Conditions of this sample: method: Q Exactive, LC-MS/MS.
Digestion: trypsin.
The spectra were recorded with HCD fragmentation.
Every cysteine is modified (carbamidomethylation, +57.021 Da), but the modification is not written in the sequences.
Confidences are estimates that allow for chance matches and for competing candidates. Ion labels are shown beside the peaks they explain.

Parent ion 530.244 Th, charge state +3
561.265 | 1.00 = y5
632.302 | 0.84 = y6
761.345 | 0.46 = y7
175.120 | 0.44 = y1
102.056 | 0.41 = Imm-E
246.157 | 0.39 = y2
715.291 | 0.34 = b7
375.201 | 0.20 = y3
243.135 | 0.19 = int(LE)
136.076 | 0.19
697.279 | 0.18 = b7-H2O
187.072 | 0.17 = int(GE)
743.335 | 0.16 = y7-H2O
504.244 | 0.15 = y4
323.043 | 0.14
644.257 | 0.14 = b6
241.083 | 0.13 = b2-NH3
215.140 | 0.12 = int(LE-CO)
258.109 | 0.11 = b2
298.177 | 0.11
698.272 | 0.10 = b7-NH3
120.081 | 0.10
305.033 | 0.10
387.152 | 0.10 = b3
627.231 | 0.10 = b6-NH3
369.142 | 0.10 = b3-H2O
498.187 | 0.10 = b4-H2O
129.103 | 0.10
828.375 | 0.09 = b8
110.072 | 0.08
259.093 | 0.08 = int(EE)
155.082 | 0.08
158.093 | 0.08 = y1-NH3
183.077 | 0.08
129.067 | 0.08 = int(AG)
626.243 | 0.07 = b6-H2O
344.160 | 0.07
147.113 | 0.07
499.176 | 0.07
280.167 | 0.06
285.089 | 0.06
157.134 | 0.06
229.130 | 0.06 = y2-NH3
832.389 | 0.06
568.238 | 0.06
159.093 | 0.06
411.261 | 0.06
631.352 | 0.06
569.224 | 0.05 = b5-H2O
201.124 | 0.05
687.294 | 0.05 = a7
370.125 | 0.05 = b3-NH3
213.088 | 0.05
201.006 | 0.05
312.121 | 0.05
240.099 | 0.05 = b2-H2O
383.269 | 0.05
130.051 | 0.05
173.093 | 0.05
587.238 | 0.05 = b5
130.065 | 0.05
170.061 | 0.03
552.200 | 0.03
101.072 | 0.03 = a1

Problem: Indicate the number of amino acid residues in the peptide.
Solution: 15 residues.

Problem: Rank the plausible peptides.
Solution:
- QEEEAGALEAGEEAR [0.99]

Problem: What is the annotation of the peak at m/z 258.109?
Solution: Ion: b2. m/z: 258.109. Corresponds to the first 2 residues (QE), charge 1+.

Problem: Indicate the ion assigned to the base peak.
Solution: m/z 561.265 is y5: the last 5 residues (GEEAR), charge 1+.